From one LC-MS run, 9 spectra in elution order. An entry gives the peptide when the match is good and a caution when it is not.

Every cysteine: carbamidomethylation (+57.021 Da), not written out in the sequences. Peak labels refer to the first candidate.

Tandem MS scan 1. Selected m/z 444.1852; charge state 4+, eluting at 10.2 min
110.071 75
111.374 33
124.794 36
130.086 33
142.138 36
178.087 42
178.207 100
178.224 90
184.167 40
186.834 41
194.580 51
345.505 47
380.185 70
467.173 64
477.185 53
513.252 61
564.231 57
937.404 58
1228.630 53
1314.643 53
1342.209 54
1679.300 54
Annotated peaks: no ion series assigned
Interpretation: no reliable match
Observed mass: 1772.712 Da

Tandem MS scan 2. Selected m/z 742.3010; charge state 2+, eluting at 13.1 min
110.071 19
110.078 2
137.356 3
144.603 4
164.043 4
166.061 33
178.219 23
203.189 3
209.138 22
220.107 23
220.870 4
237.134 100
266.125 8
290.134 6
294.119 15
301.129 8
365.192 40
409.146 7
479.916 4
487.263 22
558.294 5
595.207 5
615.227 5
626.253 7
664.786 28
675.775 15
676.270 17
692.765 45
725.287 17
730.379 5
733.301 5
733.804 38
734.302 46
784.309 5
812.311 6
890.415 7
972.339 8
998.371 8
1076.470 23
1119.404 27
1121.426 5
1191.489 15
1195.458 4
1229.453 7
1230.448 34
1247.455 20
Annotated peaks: no ion series assigned
Interpretation: not identified
Observed mass: 1482.587 Da

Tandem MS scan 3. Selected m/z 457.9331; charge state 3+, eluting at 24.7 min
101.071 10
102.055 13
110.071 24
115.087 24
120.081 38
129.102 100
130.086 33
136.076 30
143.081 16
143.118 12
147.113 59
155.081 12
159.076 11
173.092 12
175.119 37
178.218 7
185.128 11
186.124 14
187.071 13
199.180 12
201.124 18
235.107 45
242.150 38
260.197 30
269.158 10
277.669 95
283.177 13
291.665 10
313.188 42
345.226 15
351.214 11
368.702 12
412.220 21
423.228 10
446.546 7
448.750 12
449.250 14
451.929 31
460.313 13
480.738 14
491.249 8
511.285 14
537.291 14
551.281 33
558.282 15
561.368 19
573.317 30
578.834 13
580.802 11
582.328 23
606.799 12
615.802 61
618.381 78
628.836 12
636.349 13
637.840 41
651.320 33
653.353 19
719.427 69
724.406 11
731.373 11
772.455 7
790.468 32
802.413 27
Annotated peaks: 129.102 y1-H2O+; 618.381 y6+; 719.427 y7+; 147.113 y1+; 242.150 VAA internal; 130.086 y1-NH3+; 790.468 y8+; 451.929 precursor-H2O+++; 260.197 y2+; 582.328 b6+; 412.220 b4+; 561.368 y5+; 653.353 b7+; 511.285 b5+; 283.177 b3+; 102.055 immonium E; 460.313 y4+; 155.081 b2+; 368.702 b8-H2O++; 351.214 y7-H2O++; 291.665 b6++; 491.249 b11-H2O++; 772.455 y8-H2O+
Interpretation: PGKEVAATGTSILK, strong
Molecular formula: C60H106N16O20; Observed mass: 1370.777 Da

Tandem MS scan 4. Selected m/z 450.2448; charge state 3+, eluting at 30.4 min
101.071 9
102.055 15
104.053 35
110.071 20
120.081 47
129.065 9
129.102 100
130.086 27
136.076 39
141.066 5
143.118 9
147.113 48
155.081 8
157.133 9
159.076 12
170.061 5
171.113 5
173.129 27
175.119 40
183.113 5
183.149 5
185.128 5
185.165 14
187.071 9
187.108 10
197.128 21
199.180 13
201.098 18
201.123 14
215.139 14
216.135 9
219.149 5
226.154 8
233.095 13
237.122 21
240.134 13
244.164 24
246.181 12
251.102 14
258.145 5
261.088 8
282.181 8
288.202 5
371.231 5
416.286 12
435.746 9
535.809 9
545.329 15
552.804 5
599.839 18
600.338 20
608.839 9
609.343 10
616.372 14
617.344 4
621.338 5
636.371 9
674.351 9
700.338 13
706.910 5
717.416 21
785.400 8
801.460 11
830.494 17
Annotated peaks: no ion series assigned
Interpretation: unknown
Observed mass: 1347.713 Da

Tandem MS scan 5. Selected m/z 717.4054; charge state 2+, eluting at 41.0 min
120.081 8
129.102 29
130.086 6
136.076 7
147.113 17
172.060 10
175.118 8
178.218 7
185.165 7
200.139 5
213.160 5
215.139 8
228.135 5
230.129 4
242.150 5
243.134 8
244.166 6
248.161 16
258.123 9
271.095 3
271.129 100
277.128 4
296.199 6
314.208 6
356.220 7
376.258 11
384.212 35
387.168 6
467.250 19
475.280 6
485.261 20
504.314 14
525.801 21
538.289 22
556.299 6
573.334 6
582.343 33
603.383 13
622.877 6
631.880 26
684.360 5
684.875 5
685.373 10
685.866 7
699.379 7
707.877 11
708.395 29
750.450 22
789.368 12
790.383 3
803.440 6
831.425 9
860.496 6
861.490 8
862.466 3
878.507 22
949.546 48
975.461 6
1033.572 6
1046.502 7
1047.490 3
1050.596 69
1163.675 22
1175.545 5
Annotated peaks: no ion series assigned
Interpretation: no confident match
Observed mass: 1432.796 Da

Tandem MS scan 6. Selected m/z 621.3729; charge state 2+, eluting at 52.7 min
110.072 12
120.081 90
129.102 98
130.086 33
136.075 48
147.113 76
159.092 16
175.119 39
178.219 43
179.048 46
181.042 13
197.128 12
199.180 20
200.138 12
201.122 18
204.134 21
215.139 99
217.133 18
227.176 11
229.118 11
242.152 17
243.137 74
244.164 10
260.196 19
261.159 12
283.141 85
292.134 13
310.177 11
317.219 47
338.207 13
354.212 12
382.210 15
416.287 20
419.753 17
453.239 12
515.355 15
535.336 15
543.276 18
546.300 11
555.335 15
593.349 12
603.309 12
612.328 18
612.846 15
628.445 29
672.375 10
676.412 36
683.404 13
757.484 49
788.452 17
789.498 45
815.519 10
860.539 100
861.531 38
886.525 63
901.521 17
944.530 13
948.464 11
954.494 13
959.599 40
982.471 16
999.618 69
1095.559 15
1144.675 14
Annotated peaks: no ion series assigned
Interpretation: no peptide assigned
Observed mass: 1240.731 Da

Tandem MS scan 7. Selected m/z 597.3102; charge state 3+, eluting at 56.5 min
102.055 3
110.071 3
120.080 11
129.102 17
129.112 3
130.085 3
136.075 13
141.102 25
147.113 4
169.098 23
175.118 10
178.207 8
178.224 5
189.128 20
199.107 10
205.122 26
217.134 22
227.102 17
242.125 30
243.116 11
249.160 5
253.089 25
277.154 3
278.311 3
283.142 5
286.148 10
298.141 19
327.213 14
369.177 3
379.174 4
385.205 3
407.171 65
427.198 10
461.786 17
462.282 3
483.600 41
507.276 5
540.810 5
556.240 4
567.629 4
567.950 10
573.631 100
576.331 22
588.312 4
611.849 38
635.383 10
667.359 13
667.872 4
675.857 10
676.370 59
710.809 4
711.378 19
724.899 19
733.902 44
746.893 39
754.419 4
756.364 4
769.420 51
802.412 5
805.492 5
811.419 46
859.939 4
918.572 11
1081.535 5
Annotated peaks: no ion series assigned
Interpretation: no peptide assigned
Observed mass: 1788.909 Da

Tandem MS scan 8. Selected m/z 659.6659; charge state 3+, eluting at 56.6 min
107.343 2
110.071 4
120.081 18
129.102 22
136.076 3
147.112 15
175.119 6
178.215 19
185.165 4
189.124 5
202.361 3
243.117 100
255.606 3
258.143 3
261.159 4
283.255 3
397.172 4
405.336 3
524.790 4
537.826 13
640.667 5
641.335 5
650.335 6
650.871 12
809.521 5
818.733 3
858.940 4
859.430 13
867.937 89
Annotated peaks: no ion series assigned
Interpretation: no reliable match
Observed mass: 1975.976 Da

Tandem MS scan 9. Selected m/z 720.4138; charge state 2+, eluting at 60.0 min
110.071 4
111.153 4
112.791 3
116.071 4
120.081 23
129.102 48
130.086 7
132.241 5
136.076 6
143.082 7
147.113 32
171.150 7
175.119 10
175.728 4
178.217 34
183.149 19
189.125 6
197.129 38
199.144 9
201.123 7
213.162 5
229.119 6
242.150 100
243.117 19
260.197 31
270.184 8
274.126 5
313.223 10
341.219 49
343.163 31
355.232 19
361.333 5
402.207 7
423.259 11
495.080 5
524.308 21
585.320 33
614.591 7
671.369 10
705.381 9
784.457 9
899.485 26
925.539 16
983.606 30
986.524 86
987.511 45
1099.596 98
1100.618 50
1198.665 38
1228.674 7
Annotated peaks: no ion series assigned
Interpretation: unknown
Observed mass: 1438.813 Da

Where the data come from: Synthetic tryptic peptides representing human proteins were made in pools of about 1,000 peptides and measured by LC-MS/MS. Runs differ by peptide pool and by fragmentation method (HCD, CID, ETD, EThCD), to build a spectral library for deep-learning spectrum prediction. Conditions of this sample: run type: standard; material: synthetic tryptic peptide pool. Recorded with HCD fragmentation (instrument: Orbitrap Fusion ETD). No biological sample was used; the peptides were synthesised.